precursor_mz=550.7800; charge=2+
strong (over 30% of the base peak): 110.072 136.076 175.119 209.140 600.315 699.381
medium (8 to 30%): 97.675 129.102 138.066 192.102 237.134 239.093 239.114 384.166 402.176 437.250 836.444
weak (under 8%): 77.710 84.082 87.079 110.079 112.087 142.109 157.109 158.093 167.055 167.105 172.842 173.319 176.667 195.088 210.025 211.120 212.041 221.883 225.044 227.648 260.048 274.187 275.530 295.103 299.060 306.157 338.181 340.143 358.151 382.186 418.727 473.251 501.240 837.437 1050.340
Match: YTHVYYVR, 0.99
Mods: none
Formula: C53H73N13O13
Calculated monoisotopic mass: 1099.5451 Da
Precursor mass error: +0.3 ppm
Intensity explained: 71%
Species: Leishmania tarentolae
Residues the ladder does not order: Y1-T2
Fragment ions: 175.119 -> y1 | 274.187 -> y2 | 437.250 -> y3 | 600.315 -> y4 | 699.381 -> y5 | 836.444 -> y6 | 418.727 -> y6++ | 402.176 -> b3 | 501.240 -> b4 | 157.109 -> y1-H2O | 158.093 -> y1-NH3 | 384.166 -> b3-H2O | 473.251 -> a4 | 209.140 -> internal-HV-CO | 211.120 -> internal-TH-CO | 237.134 -> internal-HV | 239.114 -> internal-TH | 338.181 -> internal-THV | 110.072 -> imm(H) | 112.087 -> imm(R-NH3) | 136.076 -> imm(Y)

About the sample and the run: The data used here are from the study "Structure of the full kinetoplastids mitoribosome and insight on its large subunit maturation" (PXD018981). The study covers Leishmania tarentolae and Trypanosoma cruzi cruzi. Proteins precipitated in cold ammonium acetate/methanol, digested with trypsin, analysed by nanoLC-MS/MS on a Q Exactive Plus with EASY-nanoLC 1000, label-free. Proteolysis: trypsin. Which fragmentation method? HCD.